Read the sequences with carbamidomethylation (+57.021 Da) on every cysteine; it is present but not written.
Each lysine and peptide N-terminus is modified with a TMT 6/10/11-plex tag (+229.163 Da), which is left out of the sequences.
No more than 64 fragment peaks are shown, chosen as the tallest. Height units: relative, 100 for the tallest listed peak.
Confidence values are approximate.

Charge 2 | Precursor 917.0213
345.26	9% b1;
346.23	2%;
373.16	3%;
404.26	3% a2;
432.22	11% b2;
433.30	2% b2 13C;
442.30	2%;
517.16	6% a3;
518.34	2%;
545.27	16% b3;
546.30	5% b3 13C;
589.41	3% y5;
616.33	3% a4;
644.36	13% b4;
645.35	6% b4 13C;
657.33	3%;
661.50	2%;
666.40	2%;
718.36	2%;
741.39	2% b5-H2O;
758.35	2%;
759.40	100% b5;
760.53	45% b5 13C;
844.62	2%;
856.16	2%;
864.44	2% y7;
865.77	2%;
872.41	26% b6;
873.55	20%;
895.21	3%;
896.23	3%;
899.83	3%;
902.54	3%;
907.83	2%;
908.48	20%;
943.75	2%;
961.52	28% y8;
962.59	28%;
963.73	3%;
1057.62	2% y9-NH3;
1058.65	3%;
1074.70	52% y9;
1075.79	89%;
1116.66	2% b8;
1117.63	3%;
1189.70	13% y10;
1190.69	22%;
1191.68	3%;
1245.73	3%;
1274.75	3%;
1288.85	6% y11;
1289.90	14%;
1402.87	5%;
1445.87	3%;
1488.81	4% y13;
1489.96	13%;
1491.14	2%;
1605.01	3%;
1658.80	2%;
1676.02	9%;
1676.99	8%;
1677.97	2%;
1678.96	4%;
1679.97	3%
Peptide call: DSLVDLPFQSIITR
How sure: high, 99%
Modified residues: only the fixed ones
Formula: C80[13C]4H138N19[15N]O25
Error: +1.8 ppm
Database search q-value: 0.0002
Protein: Band 7/Mec-2 family protein (PAPYR_6791, A0ABQ8UGX3)
Position in protein: 217-230
Protein's organism: Paratrimastix pyriformis
Measured neutral mass: 1832.028 Da
Order not shown by the fragments: S10-R14

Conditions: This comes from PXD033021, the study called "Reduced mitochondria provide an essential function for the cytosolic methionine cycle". Biological source: Paratrimastix pyriformis. The protease here was trypsin. Fragmentation: CID; instrument: Orbitrap Fusion. MS2 resolution: low (0.5 m/z tolerance).